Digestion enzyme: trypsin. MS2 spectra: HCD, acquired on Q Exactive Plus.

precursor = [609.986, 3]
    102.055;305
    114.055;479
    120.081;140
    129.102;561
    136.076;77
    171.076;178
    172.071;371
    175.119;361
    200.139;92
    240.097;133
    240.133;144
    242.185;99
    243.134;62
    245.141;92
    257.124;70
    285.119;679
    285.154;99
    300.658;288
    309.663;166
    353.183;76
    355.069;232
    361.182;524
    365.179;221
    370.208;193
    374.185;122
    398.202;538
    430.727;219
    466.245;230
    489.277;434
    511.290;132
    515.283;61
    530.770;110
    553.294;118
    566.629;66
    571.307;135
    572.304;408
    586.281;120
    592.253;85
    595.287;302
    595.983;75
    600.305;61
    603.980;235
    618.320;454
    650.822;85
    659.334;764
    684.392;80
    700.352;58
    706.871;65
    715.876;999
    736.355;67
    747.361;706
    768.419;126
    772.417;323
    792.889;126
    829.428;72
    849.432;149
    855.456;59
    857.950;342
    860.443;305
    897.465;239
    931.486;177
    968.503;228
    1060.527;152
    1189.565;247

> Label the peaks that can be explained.
175.119 -> y1 +R | 361.182 -> y3 +GE | 489.277 -> y4 +K | 245.141 -> y4²⁺ | 618.320 -> y5 +E | 309.663 -> y5²⁺ | 747.361 -> y6 +E | 374.185 -> y6²⁺ | 860.443 -> y7 +L | 430.727 -> y7²⁺ | 931.486 -> y8 +A | 466.245 -> y8²⁺ | 1060.527 -> y9 +E | 530.770 -> y9²⁺ | 1189.565 -> y10 +E | 595.287 -> y10²⁺ | 659.334 -> y11²⁺ +K | 715.876 -> y12²⁺ +L | 772.417 -> y13²⁺ +I | 515.283 -> y13³⁺ | 553.294 -> y14³⁺ +N | 857.950 -> y15²⁺ +G | 572.304 -> y15³⁺ | 114.055 -> b1 +(+42.01)-A | 171.076 -> b2 +G | 285.119 -> b3 +N | 398.202 -> b4 +I | 511.290 -> b5 +L | 768.419 -> b7 +KE | 897.465 -> b8 +E | 968.503 -> b9 +A | 600.305 -> y5-H2O | 300.658 -> y5-H2O²⁺ | 365.179 -> y6-H2O²⁺ | 586.281 -> y10-H2O²⁺ | 650.822 -> y11-NH3²⁺ | 706.871 -> y12-H2O²⁺ | 849.432 -> y15-NH3²⁺ | 257.124 -> a3 | 370.208 -> a4 | 603.980 -> precursor-H2O³⁺ | 172.071 -> int GN | 242.185 -> int LK | 243.134 -> int LE | 285.154 -> int GNI | 102.055 -> E immonium

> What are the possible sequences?
(+42.01)-AGNILKEEALEEKGER
How sure: 99%